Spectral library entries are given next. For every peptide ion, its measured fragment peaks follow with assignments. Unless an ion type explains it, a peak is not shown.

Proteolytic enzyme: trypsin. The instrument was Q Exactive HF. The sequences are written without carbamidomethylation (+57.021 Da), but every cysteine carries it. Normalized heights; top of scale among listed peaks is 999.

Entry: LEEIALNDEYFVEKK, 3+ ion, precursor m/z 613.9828
129.102 = 292 (y1-H2O)
136.076 = 345 (immonium Y)
147.113 = 231 (y1)
157.133 = 325 (internal IA-CO)
185.128 = 253 (internal IA)
215.139 = 999 (a2)
230.076 = 85 (internal ND)
243.133 = 604 (b2)
275.207 = 89 (y2)
314.171 = 84 (internal EIA)
372.177 = 292 (b3)
503.316 = 87 (y4)
650.384 = 133 (y5)
678.347 = 114 (y11²⁺)
813.451 = 225 (y6)
1057.526 = 112 (y8)
1171.562 = 361 (y9)
1284.643 = 253 (y10)
1355.684 = 109 (y11)
Confidence: very strong, 99%

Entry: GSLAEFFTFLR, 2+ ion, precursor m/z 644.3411
120.081 = 500 (immonium F)
175.119 = 215 (y1)
240.133 = 733 (b3-H2O)
258.144 = 146 (b3)
536.316 = 165 (y4)
683.391 = 674 (y5)
830.464 = 999 (y6)
959.498 = 997 (y7)
1030.537 = 812 (y8)
Confidence: very strong, 99%

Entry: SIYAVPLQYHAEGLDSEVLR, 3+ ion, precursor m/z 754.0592
173.128 = 637 (a2)
175.118 = 224 (y1)
201.123 = 324 (b2)
207.113 = 65 (internal YA-CO)
211.143 = 99 (internal PL)
235.107 = 318 (internal YA)
339.201 = 271 (internal PLQ)
364.184 = 279 (b3)
435.222 = 284 (b4)
603.340 = 122 (y5)
613.311 = 73 (y11²⁺)
750.358 = 82 (y13-NH3²⁺)
863.939 = 999 (y15²⁺)
888.474 = 105 (y8)
913.471 = 247 (y16²⁺)
1017.505 = 220 (y9)
1030.522 = 104 (y18²⁺)
1088.559 = 492 (y10)
1225.603 = 298 (y11)
1388.665 = 217 (y12)
1726.863 = 67 (y15)
Confidence: very strong, 99%